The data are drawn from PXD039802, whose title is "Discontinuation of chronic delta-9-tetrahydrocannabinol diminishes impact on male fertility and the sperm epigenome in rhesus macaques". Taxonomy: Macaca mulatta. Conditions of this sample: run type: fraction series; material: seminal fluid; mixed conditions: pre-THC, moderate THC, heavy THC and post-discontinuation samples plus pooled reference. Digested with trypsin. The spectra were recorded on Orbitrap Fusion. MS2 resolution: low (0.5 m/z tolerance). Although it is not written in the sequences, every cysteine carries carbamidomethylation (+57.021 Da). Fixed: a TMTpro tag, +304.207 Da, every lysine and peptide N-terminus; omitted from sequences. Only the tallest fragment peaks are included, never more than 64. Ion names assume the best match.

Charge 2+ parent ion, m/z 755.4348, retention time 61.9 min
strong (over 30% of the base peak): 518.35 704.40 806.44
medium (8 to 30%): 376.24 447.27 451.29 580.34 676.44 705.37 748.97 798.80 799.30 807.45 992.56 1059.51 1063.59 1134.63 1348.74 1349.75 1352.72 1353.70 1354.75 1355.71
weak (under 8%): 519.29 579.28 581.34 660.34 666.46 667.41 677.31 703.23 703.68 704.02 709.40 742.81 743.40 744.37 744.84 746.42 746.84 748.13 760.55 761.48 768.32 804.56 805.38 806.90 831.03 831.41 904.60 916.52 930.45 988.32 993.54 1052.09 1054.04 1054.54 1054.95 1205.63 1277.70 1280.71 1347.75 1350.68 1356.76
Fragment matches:
451.29 y1+
580.34 y2+
709.40 y3+
806.44 y4+
992.56 y5+
1063.59 y6+
1134.63 y7+
376.24 b1+
447.27 b2+
518.35 b3+
704.40 b4+
930.45 b6+
1059.51 b7+
676.44 a4+
746.42 parent-H2O++
519.29 b3+ M+1
581.34 y2+ M+1
705.37 b4+ M+1
993.54 y5+ M+1
Assignment: AAAWPEEK (near certain)
Modifications: only the fixed ones
Molecular formula: C57[13C]14H110N12[15N]4O19
Calculated mass: 1508.8484 Da
Intensity explained: 58%
Protein: Glutaminyl-peptide cyclotransferase (QPCT, G7N9U7)
Residues: 33-40
Protein's organism: Macaca mulatta